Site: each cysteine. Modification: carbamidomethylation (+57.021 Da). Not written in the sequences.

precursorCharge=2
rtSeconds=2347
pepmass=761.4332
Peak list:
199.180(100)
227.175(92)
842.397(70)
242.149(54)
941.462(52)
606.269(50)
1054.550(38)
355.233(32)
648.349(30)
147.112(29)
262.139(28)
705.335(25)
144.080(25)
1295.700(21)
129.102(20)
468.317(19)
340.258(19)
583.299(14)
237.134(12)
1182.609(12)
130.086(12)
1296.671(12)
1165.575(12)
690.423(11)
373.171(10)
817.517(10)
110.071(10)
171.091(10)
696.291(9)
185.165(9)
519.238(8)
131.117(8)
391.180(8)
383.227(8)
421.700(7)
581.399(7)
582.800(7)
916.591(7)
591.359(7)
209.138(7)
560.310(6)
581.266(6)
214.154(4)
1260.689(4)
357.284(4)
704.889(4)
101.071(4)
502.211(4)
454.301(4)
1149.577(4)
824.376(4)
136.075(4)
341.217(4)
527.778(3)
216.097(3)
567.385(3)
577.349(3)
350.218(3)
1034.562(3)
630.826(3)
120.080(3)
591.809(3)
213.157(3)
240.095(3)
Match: LILQLVHVSQEDK (99%)
Modified residues: none
Molecular formula: C68H116N18O21
Share of listed intensity explained: 87%
Backbone bonds with an ion: 12 of 12
Organism: Homo sapiens
Observed mass: 1520.852 Da
Order taken from the database: none
Ions assigned: [(101.071, "immonium Q"), (110.071, "immonium H"), (129.102, "y1-H2O"), (130.086, "y1-NH3"), (147.112, "y1"), (185.165, "int LV-CO"), (199.180, "a2"), (209.138, "int VH-CO"), (213.157, "int LV"), (214.154, "int LQ-CO"), (216.097, "int SQ"), (227.175, "b2"), (237.134, "int VH"), (242.149, "int LQ"), (262.139, "y2"), (340.258, "b3"), (341.217, "int QLV"), (350.218, "int LVH"), (355.233, "int ILQ"), (373.171, "y3-H2O"), (391.180, "y3"), (421.700, "y7 2+"), (454.301, "int LQLV"), (468.317, "b4"), (502.211, "y4-NH3"), (519.238, "y4"), (527.778, "y9 2+"), (581.399, "b5"), (582.800, "y10-H2O 2+"), (583.299, "y10-NH3 2+"), (591.809, "y10 2+"), (606.269, "y5"), (648.349, "y11 2+"), (704.889, "y12 2+"), (705.335, "y6"), (817.517, "b7"), (824.376, "y7-H2O"), (842.397, "y7"), (916.591, "b8"), (941.462, "y8"), (1054.550, "y9"), (1165.575, "y10-NH3"), (1182.609, "y10"), (1295.700, "y11")]

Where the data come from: Species of origin: Homo sapiens. Conditions of this sample: run type: fraction series; strain: MHCC97H; material: cells; health: hepatocellular carcinoma; method: Q Exactive, data-dependent LC-MS/MS. How were the ions fragmented? By HCD.